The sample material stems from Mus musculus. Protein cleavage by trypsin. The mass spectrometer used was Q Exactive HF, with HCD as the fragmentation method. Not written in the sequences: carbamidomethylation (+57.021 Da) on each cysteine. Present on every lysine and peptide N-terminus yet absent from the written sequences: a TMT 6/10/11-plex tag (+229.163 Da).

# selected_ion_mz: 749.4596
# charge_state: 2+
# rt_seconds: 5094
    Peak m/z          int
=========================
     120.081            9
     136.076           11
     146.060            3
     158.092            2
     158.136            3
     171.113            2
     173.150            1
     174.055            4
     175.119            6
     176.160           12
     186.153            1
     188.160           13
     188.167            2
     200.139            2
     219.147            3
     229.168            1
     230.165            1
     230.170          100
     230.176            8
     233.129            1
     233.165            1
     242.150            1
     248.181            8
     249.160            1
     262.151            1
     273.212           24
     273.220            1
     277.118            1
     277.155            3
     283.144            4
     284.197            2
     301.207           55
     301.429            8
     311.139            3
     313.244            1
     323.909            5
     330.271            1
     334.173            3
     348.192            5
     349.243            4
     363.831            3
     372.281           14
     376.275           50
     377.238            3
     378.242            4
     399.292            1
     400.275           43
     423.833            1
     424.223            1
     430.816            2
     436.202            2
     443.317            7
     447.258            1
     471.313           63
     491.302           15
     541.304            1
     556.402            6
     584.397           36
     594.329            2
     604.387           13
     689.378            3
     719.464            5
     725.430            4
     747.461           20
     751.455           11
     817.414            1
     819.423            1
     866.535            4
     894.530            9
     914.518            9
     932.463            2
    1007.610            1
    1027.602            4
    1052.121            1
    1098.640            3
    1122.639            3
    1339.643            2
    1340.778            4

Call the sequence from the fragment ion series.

The uncharged mass of the precursor at m/z 749.4596 (2+) is 1496.905 Da.

The y series goes from the C-terminus, and its starting value is water plus a proton (19.018):
y1 376.275: +357.257 = K(+229.16)
y2 491.302: +115.027 = D
y3 604.387: +113.085 = L/I
y4 751.455: +147.068 = F
y5 914.518: +163.063 = Y
y6 1027.602: +113.084 = L/I
y7 1098.640: +71.038 = A
From the last y ion up to MH+: 399.27 = a gap, perhaps A + V, or G + L/I, after taking off the terminal +229.16

b series (read from the N-terminus; start 1.007, a proton):
b1 301.207: +300.200 = A with the terminal +229.16
b2 400.275: +99.068 = V
b3 471.313: +71.038 = A
b4 584.397: +113.084 = L/I
b5 747.461: +163.064 = Y
b6 894.530: +147.069 = F
b7 1007.610: +113.080 = L/I
b8 1122.639: +115.029 = D
MH+ minus water minus the last b ion: 357.26 = K(+229.16)

Answer: the peptide is AVALYFIDK, with calculated mass 1496.901 Da. Telling L from I takes more than these masses.

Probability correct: 0.99
What each peak is: 376.275 [y1+]; 491.302 [y2+]; 604.387 [y3+]; 751.455 [y4+]; 914.518 [y5+]; 1027.602 [y6+]; 1098.640 [y7+]; 301.207 [b1+]; 400.275 [b2+]; 471.313 [b3+]; 584.397 [b4+]; 747.461 [b5+]; 894.530 [b6+]; 1007.610 [b7+]; 1122.639 [b8+]; 541.304 [y7-NH3++]; 273.212 [a1+]; 372.281 [a2+]; 443.317 [a3+]; 556.402 [a4+]; 719.464 [a5+]; 866.535 [a6+]; 171.113 [internal VA]; 249.160 [internal LY-CO]; 277.155 [internal LY]; 283.144 [internal YF-CO]; 284.197 [internal VAL]; 311.139 [internal YF]; 348.192 [internal ALY]; 424.223 [internal LYF]; 447.258 [internal VALY]; 120.081 [immonium F]; 136.076 [immonium Y]; 230.170 [whole tag]